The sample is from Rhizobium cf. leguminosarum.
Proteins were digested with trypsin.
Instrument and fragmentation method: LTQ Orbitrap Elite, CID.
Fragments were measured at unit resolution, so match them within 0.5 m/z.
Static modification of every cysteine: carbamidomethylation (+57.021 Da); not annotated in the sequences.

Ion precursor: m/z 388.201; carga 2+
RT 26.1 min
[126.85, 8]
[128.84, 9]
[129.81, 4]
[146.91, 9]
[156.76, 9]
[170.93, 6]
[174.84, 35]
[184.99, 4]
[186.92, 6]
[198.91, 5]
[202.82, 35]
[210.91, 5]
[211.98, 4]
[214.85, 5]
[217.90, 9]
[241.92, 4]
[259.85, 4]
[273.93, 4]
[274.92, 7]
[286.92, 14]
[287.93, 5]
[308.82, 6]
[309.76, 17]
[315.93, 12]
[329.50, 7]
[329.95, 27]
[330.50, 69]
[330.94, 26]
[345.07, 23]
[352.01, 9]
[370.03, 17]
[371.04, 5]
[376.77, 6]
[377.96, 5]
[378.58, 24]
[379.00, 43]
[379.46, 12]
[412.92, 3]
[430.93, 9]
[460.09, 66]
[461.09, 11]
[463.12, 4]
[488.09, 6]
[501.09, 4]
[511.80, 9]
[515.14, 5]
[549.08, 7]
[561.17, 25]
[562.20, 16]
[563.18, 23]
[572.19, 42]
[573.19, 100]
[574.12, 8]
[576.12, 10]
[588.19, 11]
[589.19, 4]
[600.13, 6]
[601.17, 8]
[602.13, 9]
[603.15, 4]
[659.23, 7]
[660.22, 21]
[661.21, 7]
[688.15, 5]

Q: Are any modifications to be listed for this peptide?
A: No, there is none to report.

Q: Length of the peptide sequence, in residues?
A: Length: 7 residues.

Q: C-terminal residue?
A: That is arginine (R).

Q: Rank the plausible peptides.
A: SDIDGLR (secure)

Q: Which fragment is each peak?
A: 573.19 (y5); 460.09 (y4); 379.00 (prec-H2O^2+); 202.82 (b2); 174.84 (a2 or y1); 345.07 (y3); 286.92 (y5^2+); 315.93 (b3); 461.09 (y4 13C); 430.93 (b4); 574.12 (y5 13C); 601.17 (b6); 488.09 (b5); 688.15 (y6); 184.99 (b2-H2O); 412.92 (b4-H2O)